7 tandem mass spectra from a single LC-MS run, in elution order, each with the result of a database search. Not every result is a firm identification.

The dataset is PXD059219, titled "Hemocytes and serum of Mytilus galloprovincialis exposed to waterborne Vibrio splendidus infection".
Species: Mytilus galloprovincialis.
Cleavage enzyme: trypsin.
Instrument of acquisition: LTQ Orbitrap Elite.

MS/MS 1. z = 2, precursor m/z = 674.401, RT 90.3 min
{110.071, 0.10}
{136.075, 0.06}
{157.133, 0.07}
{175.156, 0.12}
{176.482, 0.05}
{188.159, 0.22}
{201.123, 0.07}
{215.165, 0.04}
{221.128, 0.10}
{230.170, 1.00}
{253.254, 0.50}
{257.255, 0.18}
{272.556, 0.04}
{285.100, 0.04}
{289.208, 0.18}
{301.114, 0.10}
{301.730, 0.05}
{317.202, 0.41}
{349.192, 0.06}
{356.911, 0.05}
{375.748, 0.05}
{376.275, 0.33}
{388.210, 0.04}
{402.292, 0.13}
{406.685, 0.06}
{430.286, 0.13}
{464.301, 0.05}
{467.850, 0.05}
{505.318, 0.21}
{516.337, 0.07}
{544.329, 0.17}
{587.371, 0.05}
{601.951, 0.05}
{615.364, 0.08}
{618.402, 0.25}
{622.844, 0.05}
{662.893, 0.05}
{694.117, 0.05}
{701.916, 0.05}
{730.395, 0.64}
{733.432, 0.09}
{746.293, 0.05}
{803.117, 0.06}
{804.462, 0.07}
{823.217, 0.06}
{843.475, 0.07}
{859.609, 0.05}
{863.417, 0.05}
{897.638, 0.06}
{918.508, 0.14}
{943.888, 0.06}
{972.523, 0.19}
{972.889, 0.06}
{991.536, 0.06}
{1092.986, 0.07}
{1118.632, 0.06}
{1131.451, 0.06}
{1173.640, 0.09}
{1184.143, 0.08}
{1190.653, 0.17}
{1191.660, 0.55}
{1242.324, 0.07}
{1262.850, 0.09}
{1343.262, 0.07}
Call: [TMT6plex]-SLNADLEK[TMT6plex]
Confidence: high, 99%
Competing matches: nothing close
PTMs: a TMT 6/10/11-plex tag on the N-terminus and a TMT 6/10/11-plex tag on K8
Peptide ends: one end was not made by the enzyme
Marked peaks:
m/z 376.275: y1
m/z 505.318: y2
m/z 618.402: y3
m/z 733.432: y4
m/z 804.462: y5
m/z 918.508: y6
m/z 317.202: b1
m/z 430.286: b2
m/z 544.329: b3
m/z 615.364: b4
m/z 730.395: b5
m/z 843.475: b6
m/z 972.523: b7
m/z 289.208: a1
m/z 402.292: a2
m/z 516.337: a3
m/z 587.371: a4
m/z 301.114: int. NAD
m/z 230.170: whole tag

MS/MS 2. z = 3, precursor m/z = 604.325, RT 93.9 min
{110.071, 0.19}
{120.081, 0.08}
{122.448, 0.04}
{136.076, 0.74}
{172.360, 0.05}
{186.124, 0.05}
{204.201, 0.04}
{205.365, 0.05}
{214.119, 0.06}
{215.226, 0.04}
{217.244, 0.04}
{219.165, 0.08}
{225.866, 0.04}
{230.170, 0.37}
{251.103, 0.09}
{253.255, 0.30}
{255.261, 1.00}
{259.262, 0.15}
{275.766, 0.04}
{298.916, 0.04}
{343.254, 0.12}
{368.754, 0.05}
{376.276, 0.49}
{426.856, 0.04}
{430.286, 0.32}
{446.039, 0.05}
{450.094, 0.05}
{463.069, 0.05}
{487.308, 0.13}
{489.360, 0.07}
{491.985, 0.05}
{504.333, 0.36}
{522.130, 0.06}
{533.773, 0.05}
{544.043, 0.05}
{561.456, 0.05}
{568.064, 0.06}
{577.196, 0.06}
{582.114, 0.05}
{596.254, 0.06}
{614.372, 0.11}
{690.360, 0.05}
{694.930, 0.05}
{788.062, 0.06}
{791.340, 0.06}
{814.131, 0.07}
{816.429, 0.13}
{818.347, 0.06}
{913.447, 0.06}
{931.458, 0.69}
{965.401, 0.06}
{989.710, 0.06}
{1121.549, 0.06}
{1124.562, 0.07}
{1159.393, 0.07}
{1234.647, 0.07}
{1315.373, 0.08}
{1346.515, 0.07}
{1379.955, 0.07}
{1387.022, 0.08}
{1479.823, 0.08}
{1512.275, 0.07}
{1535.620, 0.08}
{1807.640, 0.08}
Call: [TMT6plex]-LSPSSDDYNVQK[TMT6plex]
Confidence: high, 99%
Competing matches: nothing close
PTMs: a TMT 6/10/11-plex tag on the N-terminus and a TMT 6/10/11-plex tag on K12
Source protein: VWFD domain-containing protein (MGAL_10B075027, A0A8B6DL53)
Marked peaks:
m/z 376.276: y1
m/z 504.333: y2
m/z 343.254: b1
m/z 430.286: b2
m/z 614.372: b4
m/z 816.429: b6
m/z 931.458: b7
m/z 487.308: y2-NH3
m/z 913.447: b7-H2O
m/z 136.076: imm(Y)
m/z 230.170: whole tag

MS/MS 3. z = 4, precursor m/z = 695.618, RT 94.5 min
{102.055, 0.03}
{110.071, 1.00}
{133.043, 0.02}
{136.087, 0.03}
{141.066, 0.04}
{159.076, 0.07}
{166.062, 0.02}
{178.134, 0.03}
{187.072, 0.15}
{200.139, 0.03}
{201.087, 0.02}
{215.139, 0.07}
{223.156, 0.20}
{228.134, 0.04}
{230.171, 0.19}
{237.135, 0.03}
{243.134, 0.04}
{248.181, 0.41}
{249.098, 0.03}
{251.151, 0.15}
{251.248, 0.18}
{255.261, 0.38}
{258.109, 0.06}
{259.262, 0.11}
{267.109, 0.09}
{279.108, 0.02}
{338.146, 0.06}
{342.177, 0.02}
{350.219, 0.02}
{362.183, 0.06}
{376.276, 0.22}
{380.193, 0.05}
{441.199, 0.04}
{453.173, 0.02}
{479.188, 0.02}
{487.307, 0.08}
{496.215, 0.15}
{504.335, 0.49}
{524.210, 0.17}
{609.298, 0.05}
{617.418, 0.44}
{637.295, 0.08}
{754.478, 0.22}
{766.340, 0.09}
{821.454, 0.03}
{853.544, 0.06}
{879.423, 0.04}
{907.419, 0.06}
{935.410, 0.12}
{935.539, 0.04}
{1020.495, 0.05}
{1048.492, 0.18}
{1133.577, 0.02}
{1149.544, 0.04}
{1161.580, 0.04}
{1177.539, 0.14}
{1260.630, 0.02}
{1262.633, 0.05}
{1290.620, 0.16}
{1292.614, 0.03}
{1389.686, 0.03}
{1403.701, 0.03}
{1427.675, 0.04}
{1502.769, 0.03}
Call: [TMT6plex]-ADAEHLELGC[Carbamidomethyl]ASNSEIVHLQK[TMT6plex]
Confidence: fairly high, 90%
Competing matches: nothing close
PTMs: a TMT 6/10/11-plex tag on the N-terminus, carbamidomethylation on C10 and a TMT 6/10/11-plex tag on K21
Peptide ends: one end was not made by the enzyme
Marked peaks:
m/z 376.276: y1
m/z 504.335: y2
m/z 617.418: y3
m/z 754.478: y4
m/z 853.544: y5
m/z 907.419: b15^2+
m/z 487.307: y2-NH3
m/z 338.146: int. AEH
m/z 350.219: int. IVH
m/z 362.183: int. EHL-H2O
m/z 380.193: int. EHL
m/z 453.173: int. DAEH
m/z 102.055: imm(E)
m/z 110.071: imm(H)
m/z 133.043: imm(C(cam))
m/z 230.171: whole tag

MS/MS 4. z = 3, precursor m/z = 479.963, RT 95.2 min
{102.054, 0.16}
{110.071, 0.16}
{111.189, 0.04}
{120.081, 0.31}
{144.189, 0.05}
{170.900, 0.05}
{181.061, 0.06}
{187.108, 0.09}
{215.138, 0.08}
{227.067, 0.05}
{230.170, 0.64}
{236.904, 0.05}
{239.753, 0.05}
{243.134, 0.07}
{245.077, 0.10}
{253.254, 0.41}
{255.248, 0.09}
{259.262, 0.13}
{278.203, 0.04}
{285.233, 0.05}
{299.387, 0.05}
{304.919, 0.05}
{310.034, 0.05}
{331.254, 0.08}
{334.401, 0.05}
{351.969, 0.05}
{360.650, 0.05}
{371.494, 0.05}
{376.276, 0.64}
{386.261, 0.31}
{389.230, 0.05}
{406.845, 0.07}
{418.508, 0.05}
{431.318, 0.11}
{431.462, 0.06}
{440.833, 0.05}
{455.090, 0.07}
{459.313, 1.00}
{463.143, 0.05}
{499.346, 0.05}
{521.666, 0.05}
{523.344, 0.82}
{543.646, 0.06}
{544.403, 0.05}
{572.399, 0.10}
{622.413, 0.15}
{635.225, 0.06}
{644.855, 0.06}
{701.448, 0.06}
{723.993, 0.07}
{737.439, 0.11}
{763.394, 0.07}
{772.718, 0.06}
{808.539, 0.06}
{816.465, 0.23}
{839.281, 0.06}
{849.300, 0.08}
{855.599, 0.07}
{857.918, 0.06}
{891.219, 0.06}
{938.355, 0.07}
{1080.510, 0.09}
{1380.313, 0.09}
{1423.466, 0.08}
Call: TK[TMT6plex]LEDVFK[TMT6plex]
Confidence: high, 99%
Competing matches: nothing close
PTMs: a TMT 6/10/11-plex tag on K2 and a TMT 6/10/11-plex tag on K8
Marked peaks:
m/z 376.276: y1
m/z 523.344: y2
m/z 622.413: y3
m/z 737.439: y4
m/z 459.313: b2
m/z 572.399: b3
m/z 816.465: b5
m/z 431.318: a2
m/z 544.403: a3
m/z 215.138: int. LE-CO
m/z 227.067: int. ED-H2O
m/z 243.134: int. LE
m/z 245.077: int. ED
m/z 102.054: imm(E)
m/z 120.081: imm(F)
m/z 230.170: whole tag

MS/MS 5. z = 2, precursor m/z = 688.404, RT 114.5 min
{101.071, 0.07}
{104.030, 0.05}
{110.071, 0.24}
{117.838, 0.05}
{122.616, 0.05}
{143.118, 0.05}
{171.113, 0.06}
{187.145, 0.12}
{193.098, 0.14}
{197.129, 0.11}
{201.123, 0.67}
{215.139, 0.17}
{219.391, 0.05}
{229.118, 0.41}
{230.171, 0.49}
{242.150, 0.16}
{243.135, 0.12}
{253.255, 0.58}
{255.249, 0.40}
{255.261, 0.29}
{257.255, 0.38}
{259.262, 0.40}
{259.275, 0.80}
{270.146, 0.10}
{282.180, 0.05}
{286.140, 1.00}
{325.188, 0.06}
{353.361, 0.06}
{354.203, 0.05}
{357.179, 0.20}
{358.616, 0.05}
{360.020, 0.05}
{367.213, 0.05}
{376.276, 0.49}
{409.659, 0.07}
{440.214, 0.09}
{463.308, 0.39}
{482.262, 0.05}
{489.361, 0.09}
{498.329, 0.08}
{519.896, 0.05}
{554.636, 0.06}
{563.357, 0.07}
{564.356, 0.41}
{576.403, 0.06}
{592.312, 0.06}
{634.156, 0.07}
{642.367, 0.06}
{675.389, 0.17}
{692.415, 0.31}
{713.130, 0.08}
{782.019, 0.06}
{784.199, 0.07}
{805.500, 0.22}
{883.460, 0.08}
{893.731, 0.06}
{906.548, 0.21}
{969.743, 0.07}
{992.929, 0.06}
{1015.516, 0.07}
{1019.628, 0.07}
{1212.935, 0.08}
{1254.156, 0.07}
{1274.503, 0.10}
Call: DLGALTLQTSK[TMT6plex]
Confidence: high, 99%
Competing matches: nothing close
PTMs: a TMT 6/10/11-plex tag on K11
Source protein: Profilin (MGAL_10B041021, A0A8B6FT25)
Marked peaks:
m/z 376.276: y1
m/z 463.308: y2
m/z 564.356: y3
m/z 692.415: y4
m/z 805.500: y5
m/z 906.548: y6
m/z 1019.628: y7
m/z 229.118: b2
m/z 286.140: b3
m/z 357.179: b4
m/z 675.389: y4-NH3
m/z 201.123: a2
m/z 242.150: int. LGA
m/z 101.071: imm(Q)
m/z 230.171: whole tag

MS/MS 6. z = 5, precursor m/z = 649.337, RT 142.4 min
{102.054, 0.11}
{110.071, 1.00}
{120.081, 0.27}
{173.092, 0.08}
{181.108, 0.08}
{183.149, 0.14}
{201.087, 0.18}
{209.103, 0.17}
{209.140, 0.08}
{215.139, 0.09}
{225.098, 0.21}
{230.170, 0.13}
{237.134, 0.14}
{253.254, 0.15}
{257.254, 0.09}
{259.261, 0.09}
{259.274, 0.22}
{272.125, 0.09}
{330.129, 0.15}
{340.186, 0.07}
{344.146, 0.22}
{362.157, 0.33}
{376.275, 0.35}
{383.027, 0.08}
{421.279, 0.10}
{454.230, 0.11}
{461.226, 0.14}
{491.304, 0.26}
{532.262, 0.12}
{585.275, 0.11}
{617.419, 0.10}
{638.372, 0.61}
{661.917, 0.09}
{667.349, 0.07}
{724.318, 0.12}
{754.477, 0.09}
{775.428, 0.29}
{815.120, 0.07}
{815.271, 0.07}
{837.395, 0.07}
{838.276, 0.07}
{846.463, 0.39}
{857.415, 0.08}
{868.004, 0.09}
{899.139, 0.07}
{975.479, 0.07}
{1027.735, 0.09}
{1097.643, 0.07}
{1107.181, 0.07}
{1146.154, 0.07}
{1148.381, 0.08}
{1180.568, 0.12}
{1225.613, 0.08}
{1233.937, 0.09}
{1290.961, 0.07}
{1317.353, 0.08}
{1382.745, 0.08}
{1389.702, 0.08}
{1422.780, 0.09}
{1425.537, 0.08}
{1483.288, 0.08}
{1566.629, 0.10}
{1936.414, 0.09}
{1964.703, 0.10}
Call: SHHVAFSAELTHPIENIAAEEIAHFDK[TMT6plex]
Confidence: fairly high, 90%
Competing matches: nothing close
PTMs: a TMT 6/10/11-plex tag on K27
Marked peaks:
m/z 376.275: y1
m/z 491.304: y2
m/z 638.372: y3
m/z 775.428: y4
m/z 846.463: y5
m/z 225.098: b2
m/z 362.157: b3
m/z 461.226: b4
m/z 532.262: b5
m/z 837.395: b8
m/z 1180.568: b11
m/z 344.146: b3-H2O
m/z 1225.613: b23-H2O^2+
m/z 173.092: int. AE-CO
m/z 181.108: int. AH-CO
m/z 201.087: int. AE
m/z 209.103: int. AH
m/z 209.140: int. HV-CO
m/z 215.139: int. LT
m/z 237.134: int. HV
m/z 272.125: int. AAE
m/z 330.129: int. AEE
m/z 340.186: int. PIE
m/z 454.230: int. PIEN
m/z 102.054: imm(E)
m/z 110.071: imm(H)
m/z 120.081: imm(F)
m/z 230.170: whole tag

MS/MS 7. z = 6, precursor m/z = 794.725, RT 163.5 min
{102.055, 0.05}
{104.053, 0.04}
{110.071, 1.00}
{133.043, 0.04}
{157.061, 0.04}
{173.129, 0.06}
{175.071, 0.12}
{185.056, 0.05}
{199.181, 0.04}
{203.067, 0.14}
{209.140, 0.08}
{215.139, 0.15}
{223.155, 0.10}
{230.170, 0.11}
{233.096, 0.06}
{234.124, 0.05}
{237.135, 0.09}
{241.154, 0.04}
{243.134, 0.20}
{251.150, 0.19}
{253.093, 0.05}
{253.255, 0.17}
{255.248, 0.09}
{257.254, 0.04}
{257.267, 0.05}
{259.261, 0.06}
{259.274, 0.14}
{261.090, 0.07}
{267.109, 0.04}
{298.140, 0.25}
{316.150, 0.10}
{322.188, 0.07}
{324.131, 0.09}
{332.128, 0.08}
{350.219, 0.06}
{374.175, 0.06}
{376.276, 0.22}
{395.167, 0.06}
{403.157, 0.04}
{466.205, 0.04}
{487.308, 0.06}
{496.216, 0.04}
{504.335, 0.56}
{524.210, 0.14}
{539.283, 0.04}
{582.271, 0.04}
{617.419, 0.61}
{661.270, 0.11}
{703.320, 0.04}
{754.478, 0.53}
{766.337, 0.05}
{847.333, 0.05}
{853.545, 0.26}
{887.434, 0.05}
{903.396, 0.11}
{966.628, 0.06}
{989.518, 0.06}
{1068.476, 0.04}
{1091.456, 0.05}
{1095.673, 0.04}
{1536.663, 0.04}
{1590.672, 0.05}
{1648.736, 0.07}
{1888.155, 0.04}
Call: DSILEMALHVNDHDEMIIHADAEHLELGC[Carbamidomethyl]ASNSEIVHLQK[TMT6plex]
Confidence: low, 60%
Competing matches: something else (low, 40%)
Marked peaks:
m/z 376.276: y1
m/z 504.335: y2
m/z 617.419: y3
m/z 754.478: y4
m/z 853.545: y5
m/z 966.628: y6
m/z 1095.673: y7
m/z 203.067: b2
m/z 316.150: b3
m/z 487.308: y2-NH3
m/z 185.056: b2-H2O
m/z 298.140: b3-H2O
m/z 175.071: a2
m/z 209.140: int. HV-CO
m/z 215.139: int. LE-CO
m/z 223.155: int. LH-CO
m/z 233.096: int. EM-CO
m/z 237.135: int. HV
m/z 243.134: int. LE
m/z 251.150: int. LH
m/z 253.093: int. DH
m/z 261.090: int. EM
m/z 267.109: int. EH
m/z 322.188: int. ALH
m/z 324.131: int. HAD
m/z 332.128: int. EMA
m/z 350.219: int. LHV
m/z 374.175: int. LEM
m/z 395.167: int. HADA
m/z 466.205: int. HVND
m/z 102.055: imm(E)
m/z 104.053: imm(M)
m/z 110.071: imm(H)
m/z 133.043: imm(C(cam))
m/z 230.170: whole tag